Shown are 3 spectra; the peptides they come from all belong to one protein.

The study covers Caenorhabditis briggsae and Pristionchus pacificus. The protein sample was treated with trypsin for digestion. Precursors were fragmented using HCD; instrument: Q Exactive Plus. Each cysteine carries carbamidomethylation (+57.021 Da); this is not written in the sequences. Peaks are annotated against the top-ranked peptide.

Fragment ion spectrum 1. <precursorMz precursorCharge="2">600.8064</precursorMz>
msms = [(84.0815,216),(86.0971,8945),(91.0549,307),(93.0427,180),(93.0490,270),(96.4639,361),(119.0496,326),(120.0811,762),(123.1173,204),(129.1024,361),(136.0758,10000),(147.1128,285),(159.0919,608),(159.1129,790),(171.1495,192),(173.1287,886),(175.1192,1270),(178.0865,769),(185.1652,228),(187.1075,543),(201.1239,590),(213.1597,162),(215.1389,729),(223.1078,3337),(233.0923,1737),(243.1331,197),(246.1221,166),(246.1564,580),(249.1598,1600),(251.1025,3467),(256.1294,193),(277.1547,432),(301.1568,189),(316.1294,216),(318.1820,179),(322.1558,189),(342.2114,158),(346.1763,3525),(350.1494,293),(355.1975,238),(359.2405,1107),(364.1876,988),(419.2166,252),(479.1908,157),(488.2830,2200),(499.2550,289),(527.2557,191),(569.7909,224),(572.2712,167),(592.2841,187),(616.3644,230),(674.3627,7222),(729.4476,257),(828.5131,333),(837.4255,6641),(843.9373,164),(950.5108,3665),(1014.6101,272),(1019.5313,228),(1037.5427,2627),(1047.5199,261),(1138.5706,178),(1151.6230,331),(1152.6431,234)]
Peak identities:
mz,ion
86.0971,L/I immonium
136.0758,Y immonium
159.0919,W immonium
173.1287,internal-SL-CO
175.1192,y1
201.1239,internal-SL
215.1389,internal-EL-CO
223.1078,a2
233.0923,b2-H2O
243.1331,internal-EL
246.1564,y2
249.1598,internal-LY-CO
251.1025,b2
277.1547,internal-LY
316.1294,internal-WE
322.1558,internal-YW-CO
342.2114,y3-NH3
346.1763,b3-H2O
350.1494,internal-YW
359.2405,y3
364.1876,b3
419.2166,y6++
479.1908,internal-YWE
488.2830,y4
499.2550,a4
527.2557,b4
674.3627,y5
837.4255,y6
950.5108,y7
1019.5313,y8-H2O
1037.5427,y8
Best candidate: YSLYWELAR
Confidence in the match: high, 99%

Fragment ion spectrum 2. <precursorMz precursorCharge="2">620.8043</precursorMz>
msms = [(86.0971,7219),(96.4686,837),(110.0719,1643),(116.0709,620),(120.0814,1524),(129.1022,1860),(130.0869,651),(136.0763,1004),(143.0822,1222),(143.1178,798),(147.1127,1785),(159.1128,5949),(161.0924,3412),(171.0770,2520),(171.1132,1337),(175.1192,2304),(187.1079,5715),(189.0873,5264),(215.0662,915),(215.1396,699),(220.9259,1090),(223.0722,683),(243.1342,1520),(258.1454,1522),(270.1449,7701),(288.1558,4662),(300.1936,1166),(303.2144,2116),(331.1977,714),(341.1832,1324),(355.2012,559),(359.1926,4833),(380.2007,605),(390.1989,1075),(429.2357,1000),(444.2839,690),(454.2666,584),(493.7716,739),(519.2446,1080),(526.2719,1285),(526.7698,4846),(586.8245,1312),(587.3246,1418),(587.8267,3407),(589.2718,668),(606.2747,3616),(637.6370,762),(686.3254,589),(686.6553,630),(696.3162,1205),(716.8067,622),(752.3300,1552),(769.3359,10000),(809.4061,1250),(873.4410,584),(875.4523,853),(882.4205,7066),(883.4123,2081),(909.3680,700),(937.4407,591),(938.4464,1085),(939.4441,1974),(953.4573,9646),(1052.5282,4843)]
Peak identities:
mz,ion
86.0971,L/I immonium
129.1022,y1-H2O
130.0869,y1-NH3
136.0763,Y immonium
143.1178,internal-VA-CO
147.1127,y1
159.1128,internal-SV-CO
161.0924,a2
171.0770,b2-H2O
171.1132,internal-VA
187.1079,internal-SV
189.0873,b2
258.1454,internal-SVA
270.1449,b3-H2O
288.1558,b3
331.1977,a4
341.1832,b4-H2O
359.1926,b4
390.1989,y3
454.2666,b5-H2O
519.2446,y4
526.7698,y9++
606.2747,y5
769.3359,y6
882.4205,y7
953.4573,y8
1052.5282,y9
Best candidate: TSVAIYSEQDK
Confidence in the match: fairly high, 90%

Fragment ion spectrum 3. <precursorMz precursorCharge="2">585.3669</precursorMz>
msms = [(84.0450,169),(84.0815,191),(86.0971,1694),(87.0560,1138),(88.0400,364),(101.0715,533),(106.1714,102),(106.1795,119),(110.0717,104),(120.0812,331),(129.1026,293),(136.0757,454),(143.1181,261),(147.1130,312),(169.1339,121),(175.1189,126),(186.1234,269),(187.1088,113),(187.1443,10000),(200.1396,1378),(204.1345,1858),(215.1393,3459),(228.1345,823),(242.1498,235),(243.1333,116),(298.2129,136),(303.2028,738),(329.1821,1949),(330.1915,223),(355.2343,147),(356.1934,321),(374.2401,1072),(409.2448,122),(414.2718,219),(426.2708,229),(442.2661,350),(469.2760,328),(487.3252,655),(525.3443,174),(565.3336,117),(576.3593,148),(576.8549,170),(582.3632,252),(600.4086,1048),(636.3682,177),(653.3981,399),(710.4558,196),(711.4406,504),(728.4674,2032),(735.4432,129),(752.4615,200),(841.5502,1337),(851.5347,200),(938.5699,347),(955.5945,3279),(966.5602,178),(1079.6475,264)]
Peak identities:
mz,ion
84.0450,Q-NH3 immonium
84.0815,K-NH3 immonium
86.0971,L/I immonium
87.0560,N immonium
101.0715,Q immonium
129.1026,y1-H2O
147.1130,y1
186.1234,y2-H2O
187.1088,y2-NH3
187.1443,a2
200.1396,internal-LN-CO
204.1345,y2
215.1393,b2
228.1345,internal-LN
242.1498,internal-IQ
298.2129,internal-LLA
303.2028,y3
329.1821,b3
355.2343,internal-IQL
356.1934,internal-NIQ
374.2401,y4
414.2718,a4
426.2708,internal-QLLA
442.2661,b4
469.2760,internal-LNIQ
487.3252,y5
576.3593,parent-H2O++
576.8549,parent-NH3++
600.4086,y6
711.4406,y7-NH3
728.4674,y7
841.5502,y8
938.5699,y9-NH3
955.5945,y9
Best candidate: TLNIQLLAVGK
Confidence in the match: high, 99%

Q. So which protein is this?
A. pyruvate carboxylase (WBGene00118450, A0A2A6BWF1, Pristionchus pacificus).